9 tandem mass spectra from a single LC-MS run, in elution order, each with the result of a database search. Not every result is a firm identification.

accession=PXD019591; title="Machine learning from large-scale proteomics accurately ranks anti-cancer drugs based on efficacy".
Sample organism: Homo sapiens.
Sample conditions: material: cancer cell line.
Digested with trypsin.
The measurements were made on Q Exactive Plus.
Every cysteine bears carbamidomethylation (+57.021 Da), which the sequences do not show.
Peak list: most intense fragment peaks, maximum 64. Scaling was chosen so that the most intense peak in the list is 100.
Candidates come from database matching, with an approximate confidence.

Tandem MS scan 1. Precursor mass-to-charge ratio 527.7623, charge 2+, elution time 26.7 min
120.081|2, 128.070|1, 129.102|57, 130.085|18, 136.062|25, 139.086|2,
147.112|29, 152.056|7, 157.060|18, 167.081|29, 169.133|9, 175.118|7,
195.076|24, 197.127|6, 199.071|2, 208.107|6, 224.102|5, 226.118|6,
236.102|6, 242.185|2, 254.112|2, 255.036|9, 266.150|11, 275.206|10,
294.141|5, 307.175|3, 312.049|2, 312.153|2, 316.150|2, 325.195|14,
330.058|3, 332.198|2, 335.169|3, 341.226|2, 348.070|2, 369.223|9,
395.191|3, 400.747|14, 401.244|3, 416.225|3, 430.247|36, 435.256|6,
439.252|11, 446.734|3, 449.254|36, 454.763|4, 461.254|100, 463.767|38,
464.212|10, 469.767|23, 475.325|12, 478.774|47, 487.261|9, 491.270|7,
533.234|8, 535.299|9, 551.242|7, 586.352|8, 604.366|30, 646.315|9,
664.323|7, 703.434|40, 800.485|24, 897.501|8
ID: SS[Phospho]PVESLKK
Estimated probability: 95%
Runners-up: S[Phospho]SPVESLKK (prob. 5%)
Chemical formula: C42H76N11O18P; Cleavages seen: 6 of 8; Precursor neutral mass: 1053.510 Da
Assigned peaks under the best match: 129.102 = y1-H2O, 478.774 = parent-H3PO4^2, 703.434 = y6, 604.366 = y5, 147.112 = y1, 800.485 = y7, 157.060 = b2-H3PO4, 130.085 = y1-NH3, 400.747 = y7^2, 475.325 = y4, 275.206 = y2, 255.036 = b2, 586.352 = y5-H2O, 435.256 = y8-H3PO4^2, 316.150 = int VES, 254.112 = b3-H3PO4

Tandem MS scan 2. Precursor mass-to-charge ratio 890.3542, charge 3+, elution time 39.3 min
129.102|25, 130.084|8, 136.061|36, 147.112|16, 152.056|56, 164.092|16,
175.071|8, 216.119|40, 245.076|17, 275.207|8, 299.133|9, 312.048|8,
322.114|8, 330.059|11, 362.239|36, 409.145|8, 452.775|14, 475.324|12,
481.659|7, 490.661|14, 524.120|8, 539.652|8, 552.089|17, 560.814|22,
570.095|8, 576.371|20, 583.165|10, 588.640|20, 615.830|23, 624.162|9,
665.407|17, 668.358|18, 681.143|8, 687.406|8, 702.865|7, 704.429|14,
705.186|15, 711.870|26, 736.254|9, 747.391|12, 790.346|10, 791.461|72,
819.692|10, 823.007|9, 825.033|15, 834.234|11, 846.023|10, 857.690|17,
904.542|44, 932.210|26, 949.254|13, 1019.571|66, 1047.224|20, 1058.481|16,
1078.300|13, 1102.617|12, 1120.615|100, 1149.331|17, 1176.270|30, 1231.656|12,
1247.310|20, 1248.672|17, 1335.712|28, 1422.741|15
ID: DS[Phospho]HSS[Phospho]EEDEASSQTDLSQTISKK
Estimated probability: 45%
Runners-up: DSHS[Phospho]S[Phospho]EEDEASSQTDLSQTISKK (prob. 45%)
Precursor neutral mass: 2668.041 Da
Assigned peaks under the best match: 1120.615 = y10, 791.461 = y7, 1019.571 = y9, 904.542 = y8, 362.239 = y3, 1176.270 = b9, 1335.712 = y12, 932.210 = b7, 711.870 = y13^2, 129.102 = y1-H2O, 615.830 = y11-H2O^2, 560.814 = y10^2, 1247.310 = b10, 588.640 = b9^2, 1047.224 = b8, 576.371 = y5, 668.358 = y12^2, 1248.672 = y11, 1149.331 = b10-H3PO4, 857.690 = parent-H3PO4^3, 245.076 = int ED, 147.112 = y1, 1422.741 = y13, 705.186 = b6-H3PO4, 704.429 = y6, 452.775 = y8^2, 949.254 = b8-H3PO4, 1078.300 = b9-H3PO4, 1102.617 = y10-H2O, 475.324 = y4, 1231.656 = y11-NH3, 747.391 = y14^2, 834.234 = b7-H3PO4, 624.162 = b10^2, 687.406 = y6-NH3, 275.207 = y2, 322.114 = b3-H3PO4, 409.145 = b4-H3PO4, 130.084 = y1-NH3, 539.652 = b9-H3PO4^2, 175.071 = int SS, 524.120 = b8^2, 702.865 = y13-H2O^2

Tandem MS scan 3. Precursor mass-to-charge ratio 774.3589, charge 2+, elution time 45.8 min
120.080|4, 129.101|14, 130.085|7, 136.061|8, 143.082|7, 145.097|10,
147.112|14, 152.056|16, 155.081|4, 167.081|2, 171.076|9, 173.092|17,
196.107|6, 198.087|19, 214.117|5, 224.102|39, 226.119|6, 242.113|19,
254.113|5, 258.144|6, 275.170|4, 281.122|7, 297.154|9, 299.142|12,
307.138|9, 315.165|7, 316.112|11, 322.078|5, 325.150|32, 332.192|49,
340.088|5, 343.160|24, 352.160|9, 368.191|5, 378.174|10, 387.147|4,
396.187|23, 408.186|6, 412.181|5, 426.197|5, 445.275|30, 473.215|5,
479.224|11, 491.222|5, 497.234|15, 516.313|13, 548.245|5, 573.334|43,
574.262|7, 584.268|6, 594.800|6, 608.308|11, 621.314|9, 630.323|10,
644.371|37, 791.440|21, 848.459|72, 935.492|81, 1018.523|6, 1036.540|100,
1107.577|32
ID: ATS[Phospho]TATSGFAGAIGQK
Estimated probability: 95%
Chemical formula: C62H103N18O26P; Cleavages seen: 14 of 15; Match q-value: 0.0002; Precursor neutral mass: 1546.703 Da
Assigned peaks: 1036.540 = y11, 935.492 = y10, 848.459 = y9, 332.192 = y3, 573.334 = y6, 644.371 = y7, 1107.577 = y12, 445.275 = y4, 343.160 = b4-H3PO4, 791.440 = y8, 242.113 = b3-H3PO4, 173.092 = b2, 129.101 = y1-H2O, 147.112 = y1, 516.313 = y5, 145.097 = a2, 130.085 = y1-NH3, 315.165 = y3-NH3, 1018.523 = y11-H2O, 258.144 = y2-NH3, 340.088 = b3, 322.078 = b3-H2O, 275.170 = y2, 120.080 = immonium F, 155.081 = b2-H2O

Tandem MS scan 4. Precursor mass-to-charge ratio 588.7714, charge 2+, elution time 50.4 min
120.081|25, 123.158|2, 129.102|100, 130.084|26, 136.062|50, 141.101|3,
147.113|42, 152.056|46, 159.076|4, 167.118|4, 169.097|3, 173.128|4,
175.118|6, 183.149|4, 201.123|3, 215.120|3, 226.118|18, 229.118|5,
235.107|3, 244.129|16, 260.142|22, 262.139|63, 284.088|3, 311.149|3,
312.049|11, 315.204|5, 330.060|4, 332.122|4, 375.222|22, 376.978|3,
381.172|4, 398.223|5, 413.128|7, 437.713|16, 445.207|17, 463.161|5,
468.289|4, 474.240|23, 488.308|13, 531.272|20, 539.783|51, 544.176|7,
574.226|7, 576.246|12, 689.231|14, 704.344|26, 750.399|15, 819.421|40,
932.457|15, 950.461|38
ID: KMS[Phospho]FDIIDK
Estimated probability: 99%
Chemical formula: C49H82N11O18PS; Cleavages seen: 6 of 8; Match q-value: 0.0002; Precursor neutral mass: 1175.528 Da
Assigned peaks: 129.102 = y1-H2O, 262.139 = y2, 539.783 = parent-H3PO4^2, 147.113 = y1, 819.421 = y7-H3PO4, 950.461 = y8-H3PO4, 130.084 = y1-NH3, 704.344 = b6-H3PO4, 120.081 = immonium F, 260.142 = b2, 375.222 = y3, 244.129 = y2-H2O, 932.457 = b8-H3PO4, 750.399 = y6, 689.231 = b5, 488.308 = y4, 229.118 = int DI, 201.123 = int DI-CO

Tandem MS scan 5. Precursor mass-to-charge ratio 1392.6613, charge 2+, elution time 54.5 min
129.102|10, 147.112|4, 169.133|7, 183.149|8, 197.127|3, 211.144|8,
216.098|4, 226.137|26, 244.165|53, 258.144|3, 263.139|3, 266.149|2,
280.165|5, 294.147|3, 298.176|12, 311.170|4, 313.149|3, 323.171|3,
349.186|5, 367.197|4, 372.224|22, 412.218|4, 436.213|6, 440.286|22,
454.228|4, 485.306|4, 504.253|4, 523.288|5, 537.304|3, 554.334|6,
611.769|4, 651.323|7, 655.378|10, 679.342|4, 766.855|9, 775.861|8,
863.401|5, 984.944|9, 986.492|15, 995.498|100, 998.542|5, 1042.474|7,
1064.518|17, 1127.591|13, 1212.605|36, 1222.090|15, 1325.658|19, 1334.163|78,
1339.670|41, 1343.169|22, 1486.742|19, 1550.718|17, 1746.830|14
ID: GSVPLSSS[Phospho]PPATHFPDETEITNPVPK
Estimated probability: 40%
Runners-up: GS[Phospho]VPLSSSPPATHFPDETEITNPVPK (prob. 20%); GSVPLS[Phospho]SSPPATHFPDETEITNPVPK (prob. 15%); GSVPLSSSPPAT[Phospho]HFPDETEITNPVPK (prob. 10%)
Precursor neutral mass: 2783.308 Da
Assigned peaks under the best match: 995.498 = y18^2, 244.165 = y2, 1339.670 = y12, 440.286 = y4, 1486.742 = y13, 1222.090 = b24-H3PO4^2, 986.492 = y18-H2O^2, 1127.591 = y10, 298.176 = int PLS, 655.378 = y6, 129.102 = y1-H2O, 183.149 = int PL-CO, 211.144 = int PL, 651.323 = int PPATHF, 169.133 = int VP-CO, 554.334 = y5, 523.288 = b6-H2O, 280.165 = int PLS-H2O, 998.542 = y9, 311.170 = int NPV, 216.098 = int TN, 367.197 = int PPAT, 504.253 = int PPATH, 412.218 = int TNPV, 147.112 = y1, 313.149 = int TNP, 537.304 = y5-NH3, 323.171 = b4-H2O, 197.127 = int VP, 266.149 = int PPA

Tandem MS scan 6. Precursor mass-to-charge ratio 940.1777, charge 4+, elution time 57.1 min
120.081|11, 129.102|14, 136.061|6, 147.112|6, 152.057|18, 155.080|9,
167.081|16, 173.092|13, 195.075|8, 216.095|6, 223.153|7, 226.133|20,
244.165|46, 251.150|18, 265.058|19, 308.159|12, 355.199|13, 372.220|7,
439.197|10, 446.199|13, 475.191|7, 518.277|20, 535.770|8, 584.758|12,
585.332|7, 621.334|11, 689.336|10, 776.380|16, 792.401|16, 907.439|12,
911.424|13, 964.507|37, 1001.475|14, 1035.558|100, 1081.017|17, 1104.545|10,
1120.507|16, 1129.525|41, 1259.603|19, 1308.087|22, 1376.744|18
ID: EAPS[Phospho]PLMIHSPQMSQFQSLTHQS[Phospho]PPQQNVQPK
Estimated probability: 25%
Runners-up: EAPSPLMIHS[Phospho]PQMSQFQSLTHQS[Phospho]PPQQNVQPK (prob. 10%); EAPS[Phospho]PLMIHS[Phospho]PQMSQFQSLTHQSPPQQNVQPK (prob. 5%)
Precursor neutral mass: 3756.682 Da
Assigned peaks under the best match: 1035.558 = y9, 244.165 = y2, 1308.087 = y22^2, 518.277 = y9^2, 1259.603 = y21^2, 1081.017 = y19-H3PO4^2, 792.401 = y14-H3PO4^2, 129.102 = y1-H2O, 355.199 = y3-NH3, 173.092 = a2, 120.081 = immonium F, 585.332 = y5, 475.191 = int PS[Phospho]PL, 372.220 = y3, 147.112 = y1

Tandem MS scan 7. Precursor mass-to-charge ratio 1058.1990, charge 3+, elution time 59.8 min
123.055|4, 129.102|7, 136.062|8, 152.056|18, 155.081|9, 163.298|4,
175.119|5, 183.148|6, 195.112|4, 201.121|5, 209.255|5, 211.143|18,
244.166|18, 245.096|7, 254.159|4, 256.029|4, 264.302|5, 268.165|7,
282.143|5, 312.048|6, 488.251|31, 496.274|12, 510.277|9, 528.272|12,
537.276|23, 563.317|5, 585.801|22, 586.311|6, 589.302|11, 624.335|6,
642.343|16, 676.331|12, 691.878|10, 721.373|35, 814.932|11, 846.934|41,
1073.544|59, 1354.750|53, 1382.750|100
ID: RPQQPNPPSAPLVPGLLDQS[Phospho]NPLSTPM[Oxidation]PK
Estimated probability: 70%
Runners-up: RPQQPNPPSAPLVPGLLDQSNPLS[Phospho]TPM[Oxidation]PK (prob. 10%)
Precursor neutral mass: 3171.575 Da
Assigned peaks under the best match: 1382.750 = b13, 1073.544 = b10, 1354.750 = a13, 846.934 = y16-H3PO4^2, 721.373 = b6, 488.251 = y4, 537.276 = b10^2, 585.801 = b11^2, 244.166 = y2, 211.143 = int PL, 642.343 = b12^2, 528.272 = b10-H2O^2, 676.331 = y6, 496.274 = int PGLLD, 589.302 = y5, 691.878 = b13^2, 155.081 = int PG, 510.277 = b4, 129.102 = y1-H2O, 245.096 = int PM[Oxidation], 268.165 = int PGL, 183.148 = int PL-CO, 624.335 = int PGLLDQ, 282.143 = int PPS, 563.317 = int PPSAPL, 201.121 = int LS, 254.159 = b2, 195.112 = int PP

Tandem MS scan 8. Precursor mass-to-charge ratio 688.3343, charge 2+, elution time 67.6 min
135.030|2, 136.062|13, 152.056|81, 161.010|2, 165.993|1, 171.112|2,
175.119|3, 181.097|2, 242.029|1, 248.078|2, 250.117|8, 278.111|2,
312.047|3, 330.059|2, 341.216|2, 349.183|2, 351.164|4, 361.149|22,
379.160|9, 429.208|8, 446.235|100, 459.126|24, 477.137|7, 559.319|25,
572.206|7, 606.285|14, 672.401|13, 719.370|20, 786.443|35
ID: [Gln->pyro-Glu]-QS[Phospho]PTLNLLPSSR
Estimated probability: 95%
Chemical formula: C56H95N16O22P; Cleavages seen: 7 of 11; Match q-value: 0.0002; Precursor neutral mass: 1374.654 Da
Assigned peaks: 446.235 = y4, 786.443 = y7, 559.319 = y5, 459.126 = b4-H2O, 719.370 = b7-H3PO4, 606.285 = b6-H3PO4, 672.401 = y6, 379.160 = b4-H3PO4, 429.208 = y4-NH3, 572.206 = b5-H2O, 477.137 = b4, 175.119 = y1, 341.216 = int LNL, 349.183 = y3, 278.111 = b3-H3PO4

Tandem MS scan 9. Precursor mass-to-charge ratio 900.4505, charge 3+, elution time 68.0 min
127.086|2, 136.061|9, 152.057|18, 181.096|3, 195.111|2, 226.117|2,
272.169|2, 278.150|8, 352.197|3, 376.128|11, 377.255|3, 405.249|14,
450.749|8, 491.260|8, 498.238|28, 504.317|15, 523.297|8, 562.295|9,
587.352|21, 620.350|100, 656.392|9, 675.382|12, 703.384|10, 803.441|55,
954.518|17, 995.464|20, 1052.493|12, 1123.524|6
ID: T[Phospho]PPAAAALGAPPPLVTAAGPPT[Phospho]PPGPPR
Estimated probability: 90%
Chemical formula: C117H189N31O38P2; Cleavages seen: 7 of 27; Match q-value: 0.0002; Precursor neutral mass: 2698.330 Da
Assigned peaks: 620.350 = y6, 803.441 = b10-H3PO4, 498.238 = y9^2, 995.464 = y9, 954.518 = y10-H3PO4, 504.317 = int PPPLV, 405.249 = int PPPL, 1052.493 = y10, 675.382 = b8-H3PO4, 376.128 = b3, 703.384 = y7-H3PO4, 562.295 = b7-H3PO4, 491.260 = b6-H3PO4, 278.150 = b3-H3PO4, 523.297 = y5, 1123.524 = y11, 181.096 = b2-H3PO4, 352.197 = y3-NH3, 272.169 = y2, 226.117 = int GAP, 195.111 = int PP